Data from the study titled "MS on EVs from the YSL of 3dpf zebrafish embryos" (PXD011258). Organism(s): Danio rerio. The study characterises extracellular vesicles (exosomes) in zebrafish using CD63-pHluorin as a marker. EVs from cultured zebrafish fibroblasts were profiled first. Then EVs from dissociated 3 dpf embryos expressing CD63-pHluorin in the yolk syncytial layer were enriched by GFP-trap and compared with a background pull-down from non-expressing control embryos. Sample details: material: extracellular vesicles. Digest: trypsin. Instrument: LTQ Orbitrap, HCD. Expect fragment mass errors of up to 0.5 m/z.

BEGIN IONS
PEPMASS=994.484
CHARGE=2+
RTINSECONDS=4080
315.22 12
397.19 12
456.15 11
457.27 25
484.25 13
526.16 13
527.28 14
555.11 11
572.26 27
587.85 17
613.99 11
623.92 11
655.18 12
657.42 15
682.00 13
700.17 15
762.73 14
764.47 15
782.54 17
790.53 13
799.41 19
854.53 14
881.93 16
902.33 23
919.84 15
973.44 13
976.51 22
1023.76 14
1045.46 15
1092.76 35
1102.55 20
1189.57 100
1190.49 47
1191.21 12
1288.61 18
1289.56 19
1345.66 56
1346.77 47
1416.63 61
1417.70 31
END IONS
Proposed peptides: {"VSAENAAGVSEASSATVFYK": "90%"}
Elemental formula: C86H134N22O32
Cleavages seen: 9 of 19
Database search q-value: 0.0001
Protein's organism: Danio rerio
Observed mass: 1986.953 Da
Residues the ladder does not order: V1-A6, S13-A15, T16-V17, F18-K20
Peak labels: y3 at 457.27; b5-NH3 at 484.25; b6-NH3 at 555.11; b6 at 572.26; y5 at 657.42; b8 at 700.17; b9 at 799.41; y8 at 902.33; y9 at 973.44; y10 at 1102.55; y11 at 1189.57; y11 iso1 at 1190.49; y12 at 1288.61; y13 at 1345.66; y13 iso1 at 1346.77; y14 at 1416.63; y14 iso1 at 1417.70